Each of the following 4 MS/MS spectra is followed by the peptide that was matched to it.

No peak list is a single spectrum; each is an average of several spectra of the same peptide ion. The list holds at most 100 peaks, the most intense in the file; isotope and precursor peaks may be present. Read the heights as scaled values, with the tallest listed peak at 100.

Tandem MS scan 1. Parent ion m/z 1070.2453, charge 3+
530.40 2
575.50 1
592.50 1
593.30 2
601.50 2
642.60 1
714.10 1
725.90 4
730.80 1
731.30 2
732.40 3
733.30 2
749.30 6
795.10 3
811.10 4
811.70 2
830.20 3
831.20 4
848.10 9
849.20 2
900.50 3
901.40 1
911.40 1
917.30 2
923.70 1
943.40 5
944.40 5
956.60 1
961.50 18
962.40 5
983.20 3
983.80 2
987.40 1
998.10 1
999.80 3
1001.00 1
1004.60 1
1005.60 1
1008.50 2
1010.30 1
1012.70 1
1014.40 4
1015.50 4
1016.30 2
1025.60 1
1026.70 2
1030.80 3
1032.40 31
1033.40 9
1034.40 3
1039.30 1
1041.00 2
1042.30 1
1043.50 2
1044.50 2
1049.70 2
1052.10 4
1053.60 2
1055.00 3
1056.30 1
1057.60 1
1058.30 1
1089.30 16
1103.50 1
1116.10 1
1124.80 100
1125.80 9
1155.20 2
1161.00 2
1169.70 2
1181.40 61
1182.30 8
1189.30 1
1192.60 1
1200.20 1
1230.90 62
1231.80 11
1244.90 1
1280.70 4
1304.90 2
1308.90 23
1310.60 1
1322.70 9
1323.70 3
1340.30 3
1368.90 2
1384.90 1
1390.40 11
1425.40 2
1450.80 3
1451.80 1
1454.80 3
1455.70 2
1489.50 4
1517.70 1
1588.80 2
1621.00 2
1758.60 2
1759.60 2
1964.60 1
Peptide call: DGQEYGVVLAPDGSTVAVKPLLVGLEAGLQGR [99%]
Formula: C142H234N38O46; Calculated mass: 3207.7139 Da; Bond coverage: 14 of 31
Peak labels: 725.90 is y14 2+, 731.30 is b7-H2O, 749.30 is b7, 795.10 is b16 2+, 811.10 is y16 2+, 831.20 is b8-NH3, 848.10 is b8 or y26-H2O 3+, 900.50 is y9, 901.40 is y9 13C, 943.40 is b9-H2O, 961.50 is b9, 962.40 is b9 13C, 983.20 is y20 2+, 1014.40 is b10-H2O, 1015.50 is b10-H2O 13C, 1032.40 is b10, 1033.40 is b10 13C, 1089.30 is y22 2+, 1124.80 is y23 2+, 1181.40 is y24 2+, 1230.90 is y25 2+, 1308.90 is y27 2+, 1322.70 is y13, 1323.70 is y13 13C, 1340.30 is b27 2+, 1390.40 is y28 2+, 1425.40 is b29 2+, 1450.80 is y14, 1451.80 is y14 13C, 1454.80 is y29 2+, 1621.00 is y16

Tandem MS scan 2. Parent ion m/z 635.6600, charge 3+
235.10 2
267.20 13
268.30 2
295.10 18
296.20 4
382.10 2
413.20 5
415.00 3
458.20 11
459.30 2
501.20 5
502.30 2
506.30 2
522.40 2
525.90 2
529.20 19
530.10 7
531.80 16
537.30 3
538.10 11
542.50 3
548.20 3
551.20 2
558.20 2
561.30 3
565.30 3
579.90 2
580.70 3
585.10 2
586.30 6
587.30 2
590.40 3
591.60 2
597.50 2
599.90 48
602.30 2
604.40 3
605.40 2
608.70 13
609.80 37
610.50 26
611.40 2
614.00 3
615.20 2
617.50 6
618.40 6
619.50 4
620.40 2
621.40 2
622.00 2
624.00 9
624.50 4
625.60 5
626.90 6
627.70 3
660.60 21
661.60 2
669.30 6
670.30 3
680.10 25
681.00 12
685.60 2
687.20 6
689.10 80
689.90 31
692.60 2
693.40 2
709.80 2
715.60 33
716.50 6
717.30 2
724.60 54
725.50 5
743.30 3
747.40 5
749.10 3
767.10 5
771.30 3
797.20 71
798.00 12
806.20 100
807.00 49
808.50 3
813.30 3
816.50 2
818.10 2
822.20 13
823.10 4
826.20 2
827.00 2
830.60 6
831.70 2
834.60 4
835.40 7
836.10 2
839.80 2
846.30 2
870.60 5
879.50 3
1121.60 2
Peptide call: FFYAGTPPAGLATEAHVR [99%]
Formula: C89H129N23O24; Calculated mass: 1903.9581 Da; Bond coverage: 6 of 17
Peak labels: 267.20 is a2, 295.10 is b2, 458.20 is b3, 459.30 is b3 13C, 529.20 is b4, 530.10 is b4 13C, 531.80 is y16-H2O 3+, 586.30 is b5, 587.30 is b5 13C, 609.80 is y12 2+, 660.60 is y13 2+, 669.30 is b6-H2O, 670.30 is b6-H2O 13C, 680.10 is y14-H2O 2+, 687.20 is b6, 689.10 is y14 2+, 724.60 is y15 2+, 806.20 is y16 2+, 1121.60 is y11

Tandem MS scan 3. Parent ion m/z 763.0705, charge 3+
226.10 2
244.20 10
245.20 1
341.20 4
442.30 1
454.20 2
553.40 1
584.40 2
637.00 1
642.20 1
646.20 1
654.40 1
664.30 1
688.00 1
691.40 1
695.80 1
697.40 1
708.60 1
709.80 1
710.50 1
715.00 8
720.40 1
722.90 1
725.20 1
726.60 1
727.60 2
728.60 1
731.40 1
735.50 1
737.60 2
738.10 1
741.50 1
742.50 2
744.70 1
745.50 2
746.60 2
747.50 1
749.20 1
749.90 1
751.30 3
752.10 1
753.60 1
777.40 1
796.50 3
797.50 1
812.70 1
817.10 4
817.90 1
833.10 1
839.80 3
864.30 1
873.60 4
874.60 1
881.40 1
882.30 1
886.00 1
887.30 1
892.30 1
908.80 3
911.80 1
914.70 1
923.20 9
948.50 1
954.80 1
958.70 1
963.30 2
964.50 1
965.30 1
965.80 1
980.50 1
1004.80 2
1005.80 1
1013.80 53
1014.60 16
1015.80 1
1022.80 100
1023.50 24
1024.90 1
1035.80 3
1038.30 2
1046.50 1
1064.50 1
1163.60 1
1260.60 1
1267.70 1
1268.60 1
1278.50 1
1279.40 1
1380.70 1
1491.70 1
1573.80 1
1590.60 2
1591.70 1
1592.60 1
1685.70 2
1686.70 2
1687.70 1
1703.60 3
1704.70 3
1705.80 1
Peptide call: ESYHFLSTVVDNVVLPKDPK [90%]
Formula: C105H163N25O32; Calculated mass: 2286.1896 Da; Bond coverage: 2 of 19
Peak labels: 226.10 is y2-H2O, 244.20 is y2, 341.20 is y3-H2O, 737.60 is b13-H2O 2+, 746.60 is b13 2+, 796.50 is y7, 797.50 is y7 13C, 1013.80 is b18-H2O 2+, 1022.80 is b18 2+

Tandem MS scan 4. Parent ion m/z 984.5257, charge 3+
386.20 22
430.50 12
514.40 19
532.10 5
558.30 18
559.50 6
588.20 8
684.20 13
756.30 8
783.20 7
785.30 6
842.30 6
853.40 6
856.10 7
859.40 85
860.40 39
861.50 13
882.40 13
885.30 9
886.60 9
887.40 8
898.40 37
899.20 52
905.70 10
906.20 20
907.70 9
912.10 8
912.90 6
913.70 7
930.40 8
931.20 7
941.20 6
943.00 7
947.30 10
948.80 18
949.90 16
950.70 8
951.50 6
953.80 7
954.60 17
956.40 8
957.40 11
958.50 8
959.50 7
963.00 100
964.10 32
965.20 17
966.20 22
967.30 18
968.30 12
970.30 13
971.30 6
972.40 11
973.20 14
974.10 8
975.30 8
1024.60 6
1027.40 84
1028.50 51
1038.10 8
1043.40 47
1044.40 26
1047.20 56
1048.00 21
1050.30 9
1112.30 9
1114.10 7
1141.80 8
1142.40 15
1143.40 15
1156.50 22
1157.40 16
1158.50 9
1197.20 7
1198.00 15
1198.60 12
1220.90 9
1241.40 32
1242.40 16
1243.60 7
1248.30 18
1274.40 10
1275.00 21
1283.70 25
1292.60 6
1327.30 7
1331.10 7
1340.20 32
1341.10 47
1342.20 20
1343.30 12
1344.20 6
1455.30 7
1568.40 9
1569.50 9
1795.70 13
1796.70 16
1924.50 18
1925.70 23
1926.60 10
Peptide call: FAPSEQVQGVVVTLLNLEPAPGFTANPR [99%]
Formula: C134H211N35O40; Calculated mass: 2950.5553 Da; Bond coverage: 12 of 27
Peak labels: 386.20 is y3, 514.40 is y10 2+, 532.10 is b5, 558.30 is y5, 842.30 is y8-NH3, 856.10 is y16 2+, 859.40 is y8, 860.40 is y8 13C, 898.40 is b17 2+, 905.70 is y17 2+, 930.40 is y9, 963.00 is b18 2+, 1027.40 is y10, 1028.50 is y10 13C, 1038.10 is b20-H2O 2+, 1043.40 is b10, 1044.40 is b10 13C, 1047.20 is b20 2+, 1142.40 is b11, 1156.50 is y11, 1157.40 is y11 13C, 1198.00 is b23 2+, 1241.40 is b12, 1242.40 is b12 13C, 1248.30 is b24 2+, 1283.70 is b25 2+, 1341.10 is b26 2+

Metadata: This one is from Rattus norvegicus. Fragmentation type: CID. The fragment scans are low resolution (about ±0.5 m/z).